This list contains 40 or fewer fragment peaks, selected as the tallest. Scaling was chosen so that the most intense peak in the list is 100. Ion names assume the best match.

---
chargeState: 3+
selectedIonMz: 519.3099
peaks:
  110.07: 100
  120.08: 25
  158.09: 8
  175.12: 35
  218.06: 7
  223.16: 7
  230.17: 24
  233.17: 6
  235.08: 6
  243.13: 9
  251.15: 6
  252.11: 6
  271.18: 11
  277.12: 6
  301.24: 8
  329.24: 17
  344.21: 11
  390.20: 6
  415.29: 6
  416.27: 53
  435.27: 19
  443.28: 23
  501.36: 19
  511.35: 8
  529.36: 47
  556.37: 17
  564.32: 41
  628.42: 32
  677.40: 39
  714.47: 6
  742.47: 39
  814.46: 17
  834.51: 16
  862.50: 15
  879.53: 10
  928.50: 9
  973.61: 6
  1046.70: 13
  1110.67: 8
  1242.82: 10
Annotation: imm(H) 110.07, imm(F) 120.08, y1-NH3 158.09, y1 175.12, HL-CO internal 223.16, tag ion 230.17, LE internal 243.13, HL internal 251.15, NH internal 252.11, y2-NH3 271.18, EF internal 277.12, a1 301.24, b1 329.24, LEF internal 390.20, b2 416.27, y3 435.27, a3 501.36, b3-H2O 511.35, b3 529.36, y4 564.32, b4 628.42, y5 677.40, a5 714.47, b5 742.47, y6 814.46, b6-NH3 862.50, b6 879.53, y7 928.50
Best match: (+229.16)-VSIVNHLEFLR 99%
Modifications: a TMT 6/10/11-plex tag on the N-terminus
Elemental formula: C69[13C]4H119N18[15N]O18
Backbone bonds with an ion: 9 of 10
Source protein: E3 ubiquitin-protein ligase HUWE1 (HUWE1, Q7Z6Z7)
Position in protein: 2672-2682
Neutral mass: 1554.908 Da

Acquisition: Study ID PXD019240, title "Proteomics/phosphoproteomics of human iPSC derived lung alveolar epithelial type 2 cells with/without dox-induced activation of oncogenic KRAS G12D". Sample source (organism): Homo sapiens. Sample conditions: strain: iPSC line with NKX2-1 GFP and SFTPC tdTomato reporters; material: iPSC-derived alveolar epithelial type 2 cells; genotype: doxycycline-inducible KRAS G12D in AAVS1; extract: whole proteome; tmt mix: doxycycline vs vehicle. The protease used was trypsin. MS/MS acquired on Q Exactive HF-X. Fragment m/z values are singly charged equivalents where a charge could be assigned, and as recorded otherwise.